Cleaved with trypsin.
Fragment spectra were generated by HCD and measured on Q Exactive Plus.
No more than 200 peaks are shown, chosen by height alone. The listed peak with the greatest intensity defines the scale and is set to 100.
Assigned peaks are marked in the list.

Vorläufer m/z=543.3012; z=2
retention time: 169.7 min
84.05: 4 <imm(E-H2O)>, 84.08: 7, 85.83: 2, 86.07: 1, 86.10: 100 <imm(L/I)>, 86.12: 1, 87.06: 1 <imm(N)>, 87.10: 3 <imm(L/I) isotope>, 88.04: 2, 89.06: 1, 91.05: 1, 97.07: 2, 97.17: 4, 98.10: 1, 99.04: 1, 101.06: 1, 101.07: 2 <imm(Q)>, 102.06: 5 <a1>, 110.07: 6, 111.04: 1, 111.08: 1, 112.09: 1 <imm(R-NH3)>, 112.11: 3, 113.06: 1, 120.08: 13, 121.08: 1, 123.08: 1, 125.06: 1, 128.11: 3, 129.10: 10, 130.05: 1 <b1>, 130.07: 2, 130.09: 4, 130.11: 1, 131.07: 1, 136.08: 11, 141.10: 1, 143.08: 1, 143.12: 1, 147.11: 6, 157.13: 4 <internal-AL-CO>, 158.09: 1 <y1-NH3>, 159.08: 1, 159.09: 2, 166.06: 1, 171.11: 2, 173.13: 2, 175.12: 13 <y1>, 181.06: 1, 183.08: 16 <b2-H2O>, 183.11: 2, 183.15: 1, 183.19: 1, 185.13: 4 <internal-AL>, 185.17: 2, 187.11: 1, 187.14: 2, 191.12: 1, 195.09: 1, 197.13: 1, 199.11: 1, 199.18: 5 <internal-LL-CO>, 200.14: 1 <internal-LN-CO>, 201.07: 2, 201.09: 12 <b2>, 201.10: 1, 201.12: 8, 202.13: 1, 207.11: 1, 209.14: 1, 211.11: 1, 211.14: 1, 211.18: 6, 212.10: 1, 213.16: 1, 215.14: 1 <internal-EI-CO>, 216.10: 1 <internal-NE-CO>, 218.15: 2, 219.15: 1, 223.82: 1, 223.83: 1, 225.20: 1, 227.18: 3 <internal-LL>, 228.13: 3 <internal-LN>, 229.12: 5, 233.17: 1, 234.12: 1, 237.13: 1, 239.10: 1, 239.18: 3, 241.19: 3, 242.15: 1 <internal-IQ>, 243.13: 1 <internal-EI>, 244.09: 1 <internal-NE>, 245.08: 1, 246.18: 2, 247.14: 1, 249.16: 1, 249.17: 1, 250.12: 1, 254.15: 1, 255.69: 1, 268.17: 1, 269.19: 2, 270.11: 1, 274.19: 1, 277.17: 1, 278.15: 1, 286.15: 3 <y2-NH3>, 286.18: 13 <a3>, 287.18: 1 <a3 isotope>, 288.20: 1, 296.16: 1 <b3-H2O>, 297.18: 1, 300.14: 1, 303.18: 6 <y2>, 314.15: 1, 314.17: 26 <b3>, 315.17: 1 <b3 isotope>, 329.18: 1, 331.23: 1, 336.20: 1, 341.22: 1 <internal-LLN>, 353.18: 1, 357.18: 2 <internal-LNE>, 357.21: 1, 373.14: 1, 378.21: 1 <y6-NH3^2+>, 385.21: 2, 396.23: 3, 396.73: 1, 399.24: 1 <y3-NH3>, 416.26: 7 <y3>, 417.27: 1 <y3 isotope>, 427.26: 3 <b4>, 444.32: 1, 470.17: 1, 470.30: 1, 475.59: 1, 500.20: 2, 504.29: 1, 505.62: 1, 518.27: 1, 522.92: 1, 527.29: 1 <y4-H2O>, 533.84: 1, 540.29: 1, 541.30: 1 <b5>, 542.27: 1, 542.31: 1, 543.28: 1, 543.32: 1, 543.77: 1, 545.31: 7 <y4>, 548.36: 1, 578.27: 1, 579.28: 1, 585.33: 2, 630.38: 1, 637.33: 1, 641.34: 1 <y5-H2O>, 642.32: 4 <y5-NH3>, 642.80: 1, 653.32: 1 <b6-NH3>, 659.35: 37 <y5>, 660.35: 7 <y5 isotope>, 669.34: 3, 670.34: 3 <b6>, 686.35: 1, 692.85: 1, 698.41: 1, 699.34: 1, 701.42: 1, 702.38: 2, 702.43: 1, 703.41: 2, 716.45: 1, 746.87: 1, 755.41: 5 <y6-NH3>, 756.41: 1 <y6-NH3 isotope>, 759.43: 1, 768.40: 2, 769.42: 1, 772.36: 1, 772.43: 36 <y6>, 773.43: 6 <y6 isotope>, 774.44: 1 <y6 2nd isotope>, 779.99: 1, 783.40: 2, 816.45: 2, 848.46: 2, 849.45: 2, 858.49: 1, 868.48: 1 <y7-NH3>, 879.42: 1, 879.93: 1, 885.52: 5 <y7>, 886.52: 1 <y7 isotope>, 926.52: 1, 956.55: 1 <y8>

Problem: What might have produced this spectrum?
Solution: (+42.01)-SALLNEIQR (0.99)
Probable second peptide in the scan: IKDIIDLDEQILAK/3 at m/z 542.98, with 147.11 [y1] | 218.15 [y2] | 331.23 [y3] | 357.21 [b3] | 444.32 [y4] | 470.30 [b4] | 698.41 [b6] | 701.42 [y6] | 816.45 [y7] | 926.52 [b8]